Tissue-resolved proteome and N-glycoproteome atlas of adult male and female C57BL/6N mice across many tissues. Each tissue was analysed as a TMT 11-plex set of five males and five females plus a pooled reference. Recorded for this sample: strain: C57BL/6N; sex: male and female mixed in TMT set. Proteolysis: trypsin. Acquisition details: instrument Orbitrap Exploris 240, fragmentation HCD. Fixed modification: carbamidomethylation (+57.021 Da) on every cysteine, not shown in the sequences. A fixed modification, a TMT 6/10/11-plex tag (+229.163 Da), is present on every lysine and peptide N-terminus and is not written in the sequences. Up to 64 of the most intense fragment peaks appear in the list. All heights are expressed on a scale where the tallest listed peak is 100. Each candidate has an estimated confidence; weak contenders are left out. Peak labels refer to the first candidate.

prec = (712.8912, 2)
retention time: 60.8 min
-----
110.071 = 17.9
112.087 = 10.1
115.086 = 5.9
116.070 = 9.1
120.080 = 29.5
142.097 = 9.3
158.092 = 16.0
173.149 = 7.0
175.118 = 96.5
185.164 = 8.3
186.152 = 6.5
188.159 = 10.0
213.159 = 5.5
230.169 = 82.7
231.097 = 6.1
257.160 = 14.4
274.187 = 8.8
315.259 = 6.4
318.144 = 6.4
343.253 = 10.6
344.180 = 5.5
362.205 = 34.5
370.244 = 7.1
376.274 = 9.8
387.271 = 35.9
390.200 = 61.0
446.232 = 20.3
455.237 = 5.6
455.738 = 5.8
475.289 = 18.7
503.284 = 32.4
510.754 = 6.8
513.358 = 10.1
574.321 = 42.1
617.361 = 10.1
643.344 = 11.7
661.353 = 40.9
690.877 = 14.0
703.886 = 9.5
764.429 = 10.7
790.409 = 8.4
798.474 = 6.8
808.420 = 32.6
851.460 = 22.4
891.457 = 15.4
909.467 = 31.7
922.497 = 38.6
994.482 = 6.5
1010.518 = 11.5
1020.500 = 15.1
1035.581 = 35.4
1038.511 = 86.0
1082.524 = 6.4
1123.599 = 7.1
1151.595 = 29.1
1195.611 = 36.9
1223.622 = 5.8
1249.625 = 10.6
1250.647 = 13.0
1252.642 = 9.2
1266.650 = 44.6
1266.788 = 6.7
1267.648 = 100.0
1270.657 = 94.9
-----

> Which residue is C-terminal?
Arginine, R.

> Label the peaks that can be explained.
175.12: y1; 1038.51: b7; 230.17: cleaved tag; 390.20: b1; 574.32: b3; 661.35: b4; 922.50: y8; 387.27: y3; 1035.58: y9; 362.21: a1; 808.42: b5; 503.28: b2; 909.47: b6; 120.08: Imm-F; 1151.60: b8; 851.46: y7; 475.29: a2; 158.09: y1-NH3; 891.46: b6-H2O; 1020.50: b7-H2O; 257.16: y2-NH3; 643.34: b4-H2O; 1010.52: a7; 764.43: y6; 617.36: y5; 112.09: Imm-R-NH3; 703.89: p-H2O++; 274.19: y2; 790.41: b5-H2O; 185.16: internal-LV-CO; 370.24: y3-NH3; 1123.60: a8; 231.10: internal-TE; 344.18: internal-TEL; 213.16: internal-LV

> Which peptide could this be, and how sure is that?
  CLASFTELVR (prob. 0.99)

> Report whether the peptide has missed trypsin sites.
Count: 0.

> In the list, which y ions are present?
y1, y2, y3, y5, y6, y7, y8 and y9.

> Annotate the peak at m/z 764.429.
The peak at m/z 764.429 comes from y6, that is, the last 6 residues (FTELVR), charge 1+.

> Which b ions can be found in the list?
b1, b2, b3, b4, b5, b6, b7 and b8.